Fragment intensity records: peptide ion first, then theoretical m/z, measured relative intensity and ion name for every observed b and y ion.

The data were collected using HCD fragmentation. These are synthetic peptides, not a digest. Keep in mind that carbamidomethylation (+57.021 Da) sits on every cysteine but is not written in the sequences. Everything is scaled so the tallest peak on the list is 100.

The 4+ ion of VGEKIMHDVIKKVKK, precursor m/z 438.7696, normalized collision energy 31
(147.113 : 45) (y1)
(157.097 : 14) (b2)
(187.642 : 2) (y3^2+)
(251.689 : 4) (y4^2+)
(275.208 : 13) (y2)
(286.140 : 2) (b3)
(315.737 : 3) (y5^2+)
(365.573 : 3) (y9^3+)
(372.279 : 4) (y6^2+)
(374.276 : 11) (y3)
(398.213 : 2) (b7^2+)
(421.813 : 10) (y7^2+)
(446.948 : 2) (y11^3+)
(455.726 : 26) (b8^2+)
(460.267 : 2) (b12^3+)
(489.646 : 17) (y12^3+)
(493.290 : 2) (b13^3+)
(502.371 : 12) (y4)
(505.260 : 5) (b9^2+)
(527.319 : 11) (b5)
(532.660 : 5) (y13^3+)
(535.988 : 5) (b14^3+)
(547.856 : 19) (y9^2+)
(551.668 : 100) (y14^3+)
(613.376 : 22) (y10^2+)
(630.466 : 11) (y5)
(658.359 : 3) (b6)
(669.918 : 24) (y11^2+)
(689.897 : 10) (b12^2+)
(733.966 : 11) (y12^2+)
(743.550 : 7) (y6)
(842.619 : 3) (y7)
(910.445 : 5) (b8)
(957.646 : 3) (y8)

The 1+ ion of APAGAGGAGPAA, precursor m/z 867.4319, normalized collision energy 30
(240.134 : 13) (b3)
(258.145 : 44) (y3)
(297.156 : 43) (b4)
(315.166 : 40) (y4)
(368.193 : 33) (b5)
(425.214 : 20) (b6)
(443.225 : 21) (y6)
(482.236 : 73) (b7)
(500.246 : 23) (y7)
(553.273 : 100) (b8)
(610.294 : 70) (b9)
(628.305 : 15) (y9)
(707.347 : 16) (b10)
(778.384 : 20) (b11)
(796.395 : 24) (y11)

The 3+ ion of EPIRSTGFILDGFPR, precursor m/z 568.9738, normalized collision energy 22
(272.172 : 8) (y2)
(352.690 : 28) (y6^2+)
(409.232 : 9) (y7^2+)
(419.240 : 6) (y3)
(444.732 : 6) (b8^2+)
(476.262 : 46) (y4)
(482.766 : 2) (y8^2+)
(501.274 : 11) (b9^2+)
(557.816 : 5) (b10^2+)
(591.289 : 100) (y5)
(615.330 : 3) (b11^2+)
(704.373 : 80) (y6)
(739.909 : 1) (y13^2+)
(817.457 : 11) (y7)
(888.457 : 17) (b8)
(1001.541 : 17) (b9)

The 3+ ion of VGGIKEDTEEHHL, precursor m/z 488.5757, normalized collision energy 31
(132.102 : 2) (y1)
(157.097 : 6) (b2)
(203.614 : 1) (y3^2+)
(214.119 : 2) (b3)
(269.161 : 14) (y2)
(383.180 : 4) (y6^2+)
(406.220 : 6) (y3)
(535.262 : 7) (y4)
(569.262 : 13) (y9^2+)
(598.283 : 3) (b11^2+)
(625.804 : 1) (y10^2+)
(654.315 : 17) (y11^2+)
(664.305 : 4) (y5)
(666.813 : 2) (b12^2+)
(682.826 : 100) (y12^2+)
(699.367 : 4) (b7)
(765.353 : 4) (y6)
(800.415 : 2) (b8)
(880.380 : 5) (y7)
(929.457 : 2) (b9)
(1009.422 : 8) (y8)
(1137.517 : 2) (y9)